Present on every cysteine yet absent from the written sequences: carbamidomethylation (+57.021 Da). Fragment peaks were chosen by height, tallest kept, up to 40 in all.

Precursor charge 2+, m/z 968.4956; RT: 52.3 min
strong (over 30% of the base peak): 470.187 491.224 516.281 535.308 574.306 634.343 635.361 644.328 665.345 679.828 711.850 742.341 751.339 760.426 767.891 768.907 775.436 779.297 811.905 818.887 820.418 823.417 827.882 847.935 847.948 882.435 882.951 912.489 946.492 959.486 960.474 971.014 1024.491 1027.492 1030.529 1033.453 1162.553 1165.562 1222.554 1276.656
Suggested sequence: TAAGTLFIHLCSESTTVK - 60%
Measured neutral mass: 1934.977 Da
What each peak is:
b9: 912.49
y13^2: 767.89
b8: 775.44
y5: 535.31
y16^2: 882.44
y9: 1024.49
b7-18: 644.33
precursor-18^2: 959.49

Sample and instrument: The sample is from Homo sapiens. Recorded for this sample: material: esophagogastric junction tissue. The proteins were cleaved with trypsin. Recorded on autoflex.